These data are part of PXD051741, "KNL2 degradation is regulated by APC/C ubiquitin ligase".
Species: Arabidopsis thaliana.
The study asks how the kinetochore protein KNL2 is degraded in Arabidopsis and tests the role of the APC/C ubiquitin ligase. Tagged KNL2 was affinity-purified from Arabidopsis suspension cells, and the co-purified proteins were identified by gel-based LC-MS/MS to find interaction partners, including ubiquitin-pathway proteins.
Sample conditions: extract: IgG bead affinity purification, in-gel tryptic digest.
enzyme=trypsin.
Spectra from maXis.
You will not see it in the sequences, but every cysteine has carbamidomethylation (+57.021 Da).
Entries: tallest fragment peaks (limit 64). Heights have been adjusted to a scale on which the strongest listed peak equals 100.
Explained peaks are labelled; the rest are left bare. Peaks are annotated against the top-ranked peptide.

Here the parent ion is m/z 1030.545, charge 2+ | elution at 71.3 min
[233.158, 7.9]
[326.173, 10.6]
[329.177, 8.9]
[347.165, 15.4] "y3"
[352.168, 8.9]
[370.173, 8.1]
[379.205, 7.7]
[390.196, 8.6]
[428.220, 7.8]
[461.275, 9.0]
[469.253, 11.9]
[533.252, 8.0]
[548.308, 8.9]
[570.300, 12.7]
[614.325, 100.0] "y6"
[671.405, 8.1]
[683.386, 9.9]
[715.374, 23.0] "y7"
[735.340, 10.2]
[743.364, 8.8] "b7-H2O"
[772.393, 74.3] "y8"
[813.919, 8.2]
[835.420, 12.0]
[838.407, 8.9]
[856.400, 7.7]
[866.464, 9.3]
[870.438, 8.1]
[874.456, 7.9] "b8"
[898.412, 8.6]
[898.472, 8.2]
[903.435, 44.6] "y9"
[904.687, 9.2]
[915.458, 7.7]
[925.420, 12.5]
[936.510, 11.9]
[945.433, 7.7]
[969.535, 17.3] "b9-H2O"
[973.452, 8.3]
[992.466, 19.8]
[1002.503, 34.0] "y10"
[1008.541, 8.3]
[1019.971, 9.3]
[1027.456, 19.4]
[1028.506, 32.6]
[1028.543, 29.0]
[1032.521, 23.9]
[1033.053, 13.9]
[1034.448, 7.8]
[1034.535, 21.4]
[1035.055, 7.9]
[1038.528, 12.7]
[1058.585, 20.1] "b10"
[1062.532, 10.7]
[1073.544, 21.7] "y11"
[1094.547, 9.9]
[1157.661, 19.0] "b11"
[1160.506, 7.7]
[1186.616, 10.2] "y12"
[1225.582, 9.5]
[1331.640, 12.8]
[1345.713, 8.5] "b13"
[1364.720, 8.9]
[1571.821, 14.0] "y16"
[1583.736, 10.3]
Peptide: LFVEGTNLLAVMGTPGIN[Deamidated]GR (leaning)